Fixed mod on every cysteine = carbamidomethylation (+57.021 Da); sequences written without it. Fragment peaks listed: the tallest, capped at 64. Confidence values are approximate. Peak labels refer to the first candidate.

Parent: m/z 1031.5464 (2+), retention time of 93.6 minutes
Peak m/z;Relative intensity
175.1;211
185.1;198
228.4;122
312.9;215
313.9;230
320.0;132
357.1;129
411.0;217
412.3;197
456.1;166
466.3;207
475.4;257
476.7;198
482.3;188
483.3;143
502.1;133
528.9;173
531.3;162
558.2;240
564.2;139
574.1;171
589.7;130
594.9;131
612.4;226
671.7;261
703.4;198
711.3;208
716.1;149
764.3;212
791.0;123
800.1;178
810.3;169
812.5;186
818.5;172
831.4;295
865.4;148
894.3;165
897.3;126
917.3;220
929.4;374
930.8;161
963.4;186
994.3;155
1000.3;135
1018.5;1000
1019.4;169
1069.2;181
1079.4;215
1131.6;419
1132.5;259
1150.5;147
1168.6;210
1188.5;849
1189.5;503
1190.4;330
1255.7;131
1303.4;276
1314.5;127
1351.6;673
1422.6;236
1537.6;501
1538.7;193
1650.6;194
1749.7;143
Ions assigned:
y(1) +R 175.1
y(4) +SVN 475.4
y(6) +DI 703.4
y(7) +D 818.5
y(8) +V 917.3
y(9) +T 1018.5
y(10) +L 1131.6
y(11) +G 1188.5
y(11)^2 594.9
y(12) +Y 1351.6
y(13) +A 1422.6
y(14) +D 1537.6
y(15) +L 1650.6
y(16) +V 1749.7
b(2) +AL 185.1
b(3) +Q 312.9
b(7) 711.3
a(6) 612.4
y(9) 13C 1019.4
y(10) 13C 1132.5
y(11) 13C 1189.5
y(14) 13C 1538.7
Suggested sequence: ALQVLDAYGLTVDDISVNR
Certainty: very high, 99%
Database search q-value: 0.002; Protein: TRAP transporter solute receptor, TAXI family (HMPREF0389_00704, D6GPT1); Organism: Filifactor alocis; Precursor neutral mass: 2061.078 Da; Cleavage: one end was not made by the enzyme; Order not fixed by the main ion series: A1-L2, D14-I15, S16-N18

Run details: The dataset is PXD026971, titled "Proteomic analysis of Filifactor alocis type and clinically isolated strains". Sample species: Filifactor alocis. The sample: material: cells; medium: fastidious anaerobe agar; time: 3 days; extract: tryptic digest (PreOmics iST). The digestion used trypsin. How were the spectra acquired? On Orbitrap Fusion, using HCD. Fragment masses are of low resolution, good to about 0.5 m/z.